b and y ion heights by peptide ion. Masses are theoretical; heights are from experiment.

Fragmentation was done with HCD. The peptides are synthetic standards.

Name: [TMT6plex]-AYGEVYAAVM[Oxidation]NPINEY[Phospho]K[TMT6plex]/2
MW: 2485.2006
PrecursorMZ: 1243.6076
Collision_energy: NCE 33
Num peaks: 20
301.207 51 b1
376.276 69 y1
464.271 29 b2
521.292 15 b3
619.305 50 y2
650.335 85 b4
748.348 15 y3
749.403 95 b5
862.391 61 y4
912.466 70 b6
975.475 11 y5
983.504 94 b7
1054.541 90 b8
1072.528 100 y6
1153.609 77 b9
1186.571 39 y7
1300.645 14 b10
1414.687 22 b11
1432.674 18 y9
1503.712 13 y10

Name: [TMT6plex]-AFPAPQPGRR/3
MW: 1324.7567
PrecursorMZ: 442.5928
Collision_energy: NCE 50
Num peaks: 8
175.119 40 y1
243.151 3 y4^2
301.207 100 b1
355.706 1 y6^2
448.276 97 b2
485.294 5 y4
545.328 7 b3
616.366 8 b4

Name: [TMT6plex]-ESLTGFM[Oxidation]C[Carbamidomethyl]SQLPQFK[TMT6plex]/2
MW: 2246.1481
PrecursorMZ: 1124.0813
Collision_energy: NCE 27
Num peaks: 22
359.213 12 b1
376.276 22 y1
446.245 7 b2
523.344 15 y2
559.329 15 b3
651.403 2 y3
660.377 17 b4
717.398 6 b5
748.456 100 y4
861.540 15 y5
864.466 12 b6
989.598 4 y6
1011.502 5 b7
1076.630 6 y7
1171.532 3 b8
1236.661 5 y8
1258.565 3 b9
1383.696 2 y9
1386.623 6 b10
1499.707 17 b11
1587.786 3 y11
1688.834 2 y12

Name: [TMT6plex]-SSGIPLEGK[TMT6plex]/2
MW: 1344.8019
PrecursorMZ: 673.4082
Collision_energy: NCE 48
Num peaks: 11
317.202 31 b1
376.276 8 y1
404.234 42 b2
433.297 20 y2
461.256 100 b3
562.340 12 y3
574.340 20 b4
671.393 2 b5
675.424 4 y4
772.477 14 y5
784.477 1 b6

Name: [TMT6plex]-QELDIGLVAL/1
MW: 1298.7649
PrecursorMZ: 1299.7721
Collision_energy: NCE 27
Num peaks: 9
358.229 8 b1
487.271 14 b2
600.355 18 b3
715.382 71 b4
828.466 60 b5
885.488 29 b6
998.572 67 b7
1097.640 100 b8
1168.677 51 b9

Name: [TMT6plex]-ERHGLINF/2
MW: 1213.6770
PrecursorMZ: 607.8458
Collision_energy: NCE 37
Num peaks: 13
166.086 25 y1
280.129 21 y2
355.201 43 b4^2
359.213 32 b1
411.743 81 b5^2
468.285 67 b6^2
515.314 23 b2
525.306 100 b7^2
700.378 15 y6
709.394 19 b4
822.478 45 b5
856.479 19 y7
935.562 15 b6

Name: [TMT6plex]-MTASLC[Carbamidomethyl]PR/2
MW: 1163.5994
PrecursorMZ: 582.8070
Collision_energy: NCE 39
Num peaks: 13
175.119 35 y1
272.172 48 y2
361.211 53 b1
432.202 12 y3
462.258 25 b2
533.295 33 b3
545.286 9 y4
620.328 100 b4
632.318 15 y5
703.356 23 y6
733.412 60 b5
804.403 52 y7
893.442 33 b6

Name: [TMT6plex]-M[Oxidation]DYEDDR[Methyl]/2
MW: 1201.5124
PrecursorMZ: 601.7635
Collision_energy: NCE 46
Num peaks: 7
189.135 86 y1
304.162 100 y2
419.188 8 y3
492.233 2 b2
548.231 3 y4
711.294 17 y5
826.321 6 y6

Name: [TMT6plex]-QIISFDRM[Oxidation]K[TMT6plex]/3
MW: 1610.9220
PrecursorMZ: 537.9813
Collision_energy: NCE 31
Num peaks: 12
120.081 27 F immonium
340.210 100 y3^2
358.229 36 b1
376.276 55 y1
471.313 45 b2
523.311 27 y2
545.316 45 b7^2
571.315 9 y7^2
584.397 45 b3
627.858 64 y8^2
671.429 36 b4
933.524 73 b6

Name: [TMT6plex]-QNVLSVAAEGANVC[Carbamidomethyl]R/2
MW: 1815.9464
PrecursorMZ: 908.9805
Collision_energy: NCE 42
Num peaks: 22
175.119 53 y1
335.150 16 y2
358.229 74 b1
434.218 8 y3
472.272 100 b2
548.261 7 y4
571.340 51 b3
619.298 4 y5
676.320 39 y6
684.424 25 b4
771.456 36 b5
805.362 5 y7
870.525 13 b6
876.399 10 y8
941.562 13 b7
947.436 13 y9
1012.599 7 b8
1046.505 8 y10
1133.537 16 y11
1246.621 15 y12
1345.689 5 y13
1459.732 5 y14